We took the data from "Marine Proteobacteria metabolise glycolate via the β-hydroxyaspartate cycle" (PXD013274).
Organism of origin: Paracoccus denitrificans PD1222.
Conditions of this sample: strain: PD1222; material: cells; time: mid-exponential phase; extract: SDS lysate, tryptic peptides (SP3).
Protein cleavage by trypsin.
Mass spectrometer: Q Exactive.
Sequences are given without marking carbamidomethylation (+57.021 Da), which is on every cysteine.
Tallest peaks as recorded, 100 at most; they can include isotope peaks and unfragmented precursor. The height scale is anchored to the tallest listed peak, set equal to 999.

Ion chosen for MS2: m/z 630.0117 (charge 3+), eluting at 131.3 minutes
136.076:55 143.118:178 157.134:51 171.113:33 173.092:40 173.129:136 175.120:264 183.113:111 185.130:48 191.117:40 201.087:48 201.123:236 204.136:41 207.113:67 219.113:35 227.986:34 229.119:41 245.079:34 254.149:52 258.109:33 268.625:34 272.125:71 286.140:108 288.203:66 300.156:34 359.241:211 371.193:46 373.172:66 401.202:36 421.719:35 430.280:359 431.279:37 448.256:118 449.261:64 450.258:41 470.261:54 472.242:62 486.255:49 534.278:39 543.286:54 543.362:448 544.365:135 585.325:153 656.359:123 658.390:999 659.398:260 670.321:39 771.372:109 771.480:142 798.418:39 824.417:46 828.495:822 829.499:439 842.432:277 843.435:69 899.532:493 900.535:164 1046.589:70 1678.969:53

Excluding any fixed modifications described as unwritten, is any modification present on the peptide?
None to report.

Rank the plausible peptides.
{"VTAEALADAFAGIDLAAIR": "99%"}

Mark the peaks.
175.120 -> y1 | 288.203 -> y2 | 359.241 -> y3 | 430.280 -> y4 | 543.362 -> y5 | 658.390 -> y6 | 771.480 -> y7 | 828.495 -> y8 | 899.532 -> y9 | 1046.589 -> y10 | 201.123 -> b2 | 401.202 -> b4 | 472.242 -> b5 | 585.325 -> b6 | 656.359 -> b7 | 842.432 -> b9 | 183.113 -> b2-H2O | 254.149 -> b3-H2O | 824.417 -> b9-H2O | 173.129 -> a2 | 143.118 -> internal GI-CO | 157.134 -> internal AL-CO | 171.113 -> internal GI | 173.092 -> internal TA | 185.130 -> internal AL | 191.117 -> internal AF-CO | 201.087 -> internal AE | 219.113 -> internal AF | 229.119 -> internal ID | 258.109 -> internal ADA | 272.125 -> internal AEA | 286.140 -> internal GID | 300.156 -> internal LAD | 371.193 -> internal ALAD | 373.172 -> internal TAEA | 431.279 -> y4 iso1 | 544.365 -> y5 iso1 | 659.398 -> y6 iso1 | 829.499 -> y8 iso1 | 843.435 -> b9 iso1 | 900.535 -> y9 iso1

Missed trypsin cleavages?
No missed cleavages.

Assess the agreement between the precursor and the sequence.
By calculation the m/z is 630.0107, which means an error of +1.6 ppm.

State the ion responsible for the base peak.
Peak m/z 658.390 -> y6: the last 6 residues (DLAAIR), charge 1+.

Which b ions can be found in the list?
b2, b4, b5, b6, b7 and b9.